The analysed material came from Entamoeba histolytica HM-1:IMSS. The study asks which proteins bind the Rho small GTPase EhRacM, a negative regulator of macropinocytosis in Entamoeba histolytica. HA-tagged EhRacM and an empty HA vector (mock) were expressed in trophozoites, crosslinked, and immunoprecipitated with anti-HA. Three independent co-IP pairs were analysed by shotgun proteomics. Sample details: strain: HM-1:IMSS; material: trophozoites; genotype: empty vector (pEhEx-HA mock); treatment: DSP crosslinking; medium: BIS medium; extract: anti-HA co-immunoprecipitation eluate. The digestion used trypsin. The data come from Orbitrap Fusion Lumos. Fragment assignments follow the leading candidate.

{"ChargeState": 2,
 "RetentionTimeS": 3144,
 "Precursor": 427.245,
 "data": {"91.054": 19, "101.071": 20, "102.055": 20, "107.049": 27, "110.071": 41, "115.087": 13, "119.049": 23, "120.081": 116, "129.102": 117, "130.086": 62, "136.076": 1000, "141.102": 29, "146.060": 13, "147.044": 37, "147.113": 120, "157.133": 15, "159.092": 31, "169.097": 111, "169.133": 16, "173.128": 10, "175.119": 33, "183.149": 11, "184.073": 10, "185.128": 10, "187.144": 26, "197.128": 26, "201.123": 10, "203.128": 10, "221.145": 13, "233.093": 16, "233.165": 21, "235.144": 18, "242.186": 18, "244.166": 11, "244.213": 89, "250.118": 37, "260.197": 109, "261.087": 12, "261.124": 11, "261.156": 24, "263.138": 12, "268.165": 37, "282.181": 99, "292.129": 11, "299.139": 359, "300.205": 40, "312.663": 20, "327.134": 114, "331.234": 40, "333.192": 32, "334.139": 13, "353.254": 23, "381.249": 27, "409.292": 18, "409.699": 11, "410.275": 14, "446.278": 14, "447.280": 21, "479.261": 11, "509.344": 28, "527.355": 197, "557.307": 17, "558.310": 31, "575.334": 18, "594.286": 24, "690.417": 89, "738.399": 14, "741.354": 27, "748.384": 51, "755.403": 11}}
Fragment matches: 147.113 is y1 +K | 260.197 is y2 +L | 331.234 is y3 +A | 527.355 is y5 +VP | 690.417 is y6 +Y | 327.134 is b2 +YY | 594.286 is b5 +VPA | 129.102 is y1-H2O | 130.086 is y1-NH3 | 242.186 is y2-H2O | 410.275 is y4-H2O | 299.139 is a2 | 141.102 is int(PA-CO) | 157.133 is int(AL-CO) | 169.097 is int(PA) | 169.133 is int(VP-CO) | 185.128 is int(AL) | 197.128 is int(VP) | 235.144 is int(YV-CO) | 263.138 is int(YV) | 268.165 is int(VPA) | 282.181 is int(PAL) | 381.249 is int(VPAL) | 136.076 is Imm-Y
Interpretation: YYVPALK [95%]
Calculated mass: 852.4745 Da
Backbone bonds with an ion: 5 of 6
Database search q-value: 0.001
From protein: Putative transcription enhancer protein (EHI_140650, C4M3N7)
Organism: Entamoeba histolytica
Precursor neutral mass: 852.475 Da